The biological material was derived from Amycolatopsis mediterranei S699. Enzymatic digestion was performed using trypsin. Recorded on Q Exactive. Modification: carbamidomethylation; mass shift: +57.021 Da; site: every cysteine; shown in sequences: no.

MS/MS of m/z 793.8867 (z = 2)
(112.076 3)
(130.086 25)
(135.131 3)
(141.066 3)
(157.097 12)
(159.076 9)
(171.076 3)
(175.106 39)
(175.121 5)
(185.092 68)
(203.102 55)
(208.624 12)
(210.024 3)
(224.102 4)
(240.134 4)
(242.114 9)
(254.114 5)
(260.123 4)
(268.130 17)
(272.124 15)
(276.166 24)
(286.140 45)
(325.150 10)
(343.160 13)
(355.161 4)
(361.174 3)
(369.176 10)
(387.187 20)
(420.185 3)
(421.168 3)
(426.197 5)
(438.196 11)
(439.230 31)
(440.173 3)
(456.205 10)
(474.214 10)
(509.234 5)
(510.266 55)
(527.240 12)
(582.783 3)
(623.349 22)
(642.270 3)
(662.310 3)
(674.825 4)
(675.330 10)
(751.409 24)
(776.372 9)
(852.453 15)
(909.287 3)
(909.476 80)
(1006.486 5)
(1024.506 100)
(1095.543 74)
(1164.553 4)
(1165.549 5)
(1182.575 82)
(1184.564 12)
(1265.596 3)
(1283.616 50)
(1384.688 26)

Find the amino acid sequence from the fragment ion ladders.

From precursor m/z 793.8867 and charge 2+, the neutral mass comes to 1585.759 Da.

y ions, from the C-terminus, starting at water plus a proton (19.018):
y1 175.121: +156.103 = R
y2 276.166: +101.045 = T
y3 439.230: +163.064 = Y
y4 510.266: +71.036 = A
y5 623.349: +113.083 = L/I
y6 751.409: +128.060 = Q
y7 852.453: +101.044 = T
y8 909.476: +57.023 = G
y9 1024.506: +115.030 = D
y10 1095.543: +71.037 = A
y11 1182.575: +87.032 = S
y12 1283.616: +101.041 = T
MH+ exceeds the last y ion by 303.15, corresponding to possibly F + R, or M(+15.99) + R

So far the sequence reads [303.15 Da]TSADGTQLAYTR, with masses in place of the unread parts. L is written for L/I.

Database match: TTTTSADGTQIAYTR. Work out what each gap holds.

303.15: TTT, 303.143 by calculation
Calculated mass 1585.758 Da; observed 1585.759 Da.

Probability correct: 99%
Peak identities: 175.12 (y1+); 276.17 (y2+); 439.23 (y3+); 510.27 (y4+); 623.35 (y5+); 751.41 (y6+); 852.45 (y7+); 909.48 (y8+); 1024.51 (y9+); 1095.54 (y10+); 1182.58 (y11+); 1283.62 (y12+); 203.10 (b2+); 1006.49 (y9-H2O+); 1164.55 (y11-H2O+); 1165.55 (y11-NH3+); 582.78 (y11-H2O++); 1265.60 (y12-H2O+); 185.09 (b2-H2O+); 286.14 (b3-H2O+); 387.19 (b4-H2O+); 474.21 (b5-H2O+); 175.11 (a2+); 141.07 (SA-H2O internal); 159.08 (SA internal); 242.11 (TSA-H2O internal); 260.12 (TSA internal); 361.17 (TTSA internal)